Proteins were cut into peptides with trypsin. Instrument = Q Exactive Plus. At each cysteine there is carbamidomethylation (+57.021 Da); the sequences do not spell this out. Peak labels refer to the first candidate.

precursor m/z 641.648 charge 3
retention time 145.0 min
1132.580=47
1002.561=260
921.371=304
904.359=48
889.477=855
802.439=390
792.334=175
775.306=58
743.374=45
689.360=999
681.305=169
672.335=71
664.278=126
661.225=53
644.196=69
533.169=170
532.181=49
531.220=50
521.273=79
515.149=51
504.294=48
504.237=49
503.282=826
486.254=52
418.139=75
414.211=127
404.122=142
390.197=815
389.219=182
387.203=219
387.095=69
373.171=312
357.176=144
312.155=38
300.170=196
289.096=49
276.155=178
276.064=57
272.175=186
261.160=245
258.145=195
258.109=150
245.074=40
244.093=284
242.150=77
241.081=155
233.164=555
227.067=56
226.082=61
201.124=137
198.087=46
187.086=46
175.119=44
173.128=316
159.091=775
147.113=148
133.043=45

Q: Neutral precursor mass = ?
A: Take the m/z, subtract 1.00728, multiply what remains by 3, and you get 1921.922 Da.

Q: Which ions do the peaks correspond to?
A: 147.113 -> y(1), 276.155 -> y(2), 390.197 -> y(3), 503.282 -> y(4), 689.360 -> y(5), 802.439 -> y(6), 889.477 -> y(7), 1002.561 -> y(8), 261.160 -> b(2), 389.219 -> b(3), 664.278 -> b(5), 792.334 -> b(6), 921.371 -> b(7), 258.145 -> y(2)-H2O, 373.171 -> y(3)-NH3, 486.254 -> y(4)-NH3, 672.335 -> y(5)-NH3, 775.306 -> b(6)-NH3, 904.359 -> b(7)-NH3, 233.164 -> a(2), 173.128 -> internal LS-CO, 201.124 -> internal LS, 242.150 -> internal LQ, 244.093 -> internal QD, 258.109 -> internal QE, 272.175 -> internal LW-CO, 276.064 -> internal DC, 289.096 -> internal CQ, 300.170 -> internal LW, 357.176 -> internal LQD, 387.203 -> internal SLW, 404.122 -> internal QDC, 414.211 -> internal WIN, 418.139 -> internal CQE, 531.220 -> internal CQEL, 532.181 -> internal QDCQ, 533.169 -> internal DCQE, 133.043 -> imm. C(cam), 159.091 -> imm. W

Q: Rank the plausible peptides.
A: FLQDCQELSLWINEK (firm)

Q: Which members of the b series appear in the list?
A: b2, b3, b5, b6 and b7.

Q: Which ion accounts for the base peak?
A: The ion y(5) gives the peak at m/z 689.360; it corresponds to the last 5 residues (WINEK), charge 1+.